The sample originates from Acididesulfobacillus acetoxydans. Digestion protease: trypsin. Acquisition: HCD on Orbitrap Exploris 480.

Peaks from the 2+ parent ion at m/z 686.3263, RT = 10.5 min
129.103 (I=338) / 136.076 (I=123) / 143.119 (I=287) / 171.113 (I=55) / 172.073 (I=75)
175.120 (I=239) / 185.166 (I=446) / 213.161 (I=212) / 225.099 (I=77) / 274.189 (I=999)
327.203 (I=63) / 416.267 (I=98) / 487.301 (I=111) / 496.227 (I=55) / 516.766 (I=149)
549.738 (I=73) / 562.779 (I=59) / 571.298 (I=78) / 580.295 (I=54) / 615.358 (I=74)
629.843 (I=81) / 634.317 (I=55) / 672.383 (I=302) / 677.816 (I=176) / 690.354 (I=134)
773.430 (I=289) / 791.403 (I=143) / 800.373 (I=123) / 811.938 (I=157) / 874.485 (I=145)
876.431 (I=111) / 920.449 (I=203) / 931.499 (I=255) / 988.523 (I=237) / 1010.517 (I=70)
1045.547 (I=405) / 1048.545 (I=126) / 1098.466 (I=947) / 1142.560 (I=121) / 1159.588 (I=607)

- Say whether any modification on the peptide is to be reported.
  No, nothing to report.

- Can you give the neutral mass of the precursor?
  1370.638 Da, i.e. (m/z − 1.00728) × 2.

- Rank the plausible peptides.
  SHDRPEFNDVR
Conf.: 0.99

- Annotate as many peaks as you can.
  274.189  y2
1098.466  b9
175.120  y1
677.816  prec-NH3++
516.766  y8++
876.431  y7
225.099  b2
549.738  b9++
496.227  b4

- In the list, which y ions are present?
  y1, y2, y7 and y8.

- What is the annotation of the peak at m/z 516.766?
  The ion observed at m/z 516.766 is y8++. It represents the last 8 residues (RPEFNDVR), charge 2+.